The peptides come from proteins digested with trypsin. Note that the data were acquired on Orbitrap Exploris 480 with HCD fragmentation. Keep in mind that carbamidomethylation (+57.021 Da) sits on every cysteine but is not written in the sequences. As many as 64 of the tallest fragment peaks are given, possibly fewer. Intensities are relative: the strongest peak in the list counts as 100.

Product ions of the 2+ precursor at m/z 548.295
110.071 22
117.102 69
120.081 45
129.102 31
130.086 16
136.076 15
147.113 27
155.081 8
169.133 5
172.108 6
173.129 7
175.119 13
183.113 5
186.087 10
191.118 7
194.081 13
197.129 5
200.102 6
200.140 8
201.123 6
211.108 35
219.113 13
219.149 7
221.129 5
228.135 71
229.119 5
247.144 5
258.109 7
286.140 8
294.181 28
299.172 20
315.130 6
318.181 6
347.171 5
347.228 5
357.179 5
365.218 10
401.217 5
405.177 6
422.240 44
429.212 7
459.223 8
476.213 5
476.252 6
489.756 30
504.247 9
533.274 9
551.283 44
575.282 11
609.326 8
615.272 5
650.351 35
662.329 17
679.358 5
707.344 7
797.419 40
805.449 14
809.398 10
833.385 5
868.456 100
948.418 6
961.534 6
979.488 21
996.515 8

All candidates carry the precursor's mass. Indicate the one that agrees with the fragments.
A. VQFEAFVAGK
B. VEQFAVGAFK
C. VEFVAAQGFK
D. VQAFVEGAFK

Candidate D, VQAFVEGAFK. How many b and y ions match? 6 for A, 9 for B, 4 for C and 11 for D.

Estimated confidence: 99%
What each peak is: y8 868.456, b2 228.135, F immonium 120.081, y5 551.283, y4 422.240, y7 797.419, b2-NH3 211.108, y6 650.351, y1-H2O 129.102, y9-H2O++ 489.756, y2 294.181, y1 147.113, y9-NH3 979.488, b3 299.172, y1-NH3 130.086, internal AF 219.113, y3 365.218, y5-H2O 533.274, internal VEG 286.140, a2 200.140, y9 996.515, internal EGA 258.109, internal FV-CO 219.149, internal AF-CO 191.118, b4-NH3 429.212, internal QA-CO 172.108, internal QA 200.102, internal EGAF 405.177, internal VE-CO 201.123, internal AFV 318.181, internal VE 229.119, internal QAF 347.171, internal VEGA 357.179, internal FV 247.144